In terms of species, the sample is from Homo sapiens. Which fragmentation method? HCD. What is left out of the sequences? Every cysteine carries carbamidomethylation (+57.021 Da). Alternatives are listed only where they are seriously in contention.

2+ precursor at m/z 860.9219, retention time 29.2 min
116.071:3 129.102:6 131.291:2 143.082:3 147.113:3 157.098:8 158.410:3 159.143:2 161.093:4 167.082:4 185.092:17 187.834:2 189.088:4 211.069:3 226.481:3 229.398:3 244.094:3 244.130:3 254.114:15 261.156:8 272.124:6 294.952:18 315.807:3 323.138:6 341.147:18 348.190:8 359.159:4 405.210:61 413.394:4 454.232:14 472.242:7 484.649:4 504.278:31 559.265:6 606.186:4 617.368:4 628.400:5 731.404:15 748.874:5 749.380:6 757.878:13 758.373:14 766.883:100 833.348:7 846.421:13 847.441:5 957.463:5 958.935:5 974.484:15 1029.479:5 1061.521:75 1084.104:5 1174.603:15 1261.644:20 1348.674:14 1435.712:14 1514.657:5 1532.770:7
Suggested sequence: STPSSSISQDNIVGSNK - very strong
Modifications: none | Molecular formula: C69H117N21O30 | Theoretical neutral mass: 1719.8275 Da | Mass error: +1.0 ppm | Intensity explained: 77% | Cleavages seen: 15 of 16 | Protein match: Serine/threonine-protein phosphatase 4 regulatory subunit 3B (PPP4R3B, Q5MIZ7) | Species: Homo sapiens | Neutral mass: 1719.829 Da | Order not fixed by the main ion series: S1-T2
Labelled peaks: 147.11 y1 | 261.16 y2 | 348.19 y3 | 405.21 y4 | 504.28 y5 | 617.37 y6 | 731.40 y7 | 846.42 y8 | 974.48 y9 | 1061.52 y10 | 1174.60 y11 | 1261.64 y12 | 1348.67 y13 | 1435.71 y14 | 1532.77 y15 | 766.88 y15(2+) | 189.09 b2 | 129.10 y1-H2O | 244.13 y2-NH3 | 957.46 y9-NH3 | 757.88 y15-H2O(2+) | 758.37 y15-NH3(2+) | 161.09 a2 | 157.10 internal VG | 167.08 internal PS-H2O | 185.09 internal PS | 244.09 internal QD | 254.11 internal PSS-H2O | 272.12 internal PSS | 359.16 internal PSSS | 472.24 internal PSSSI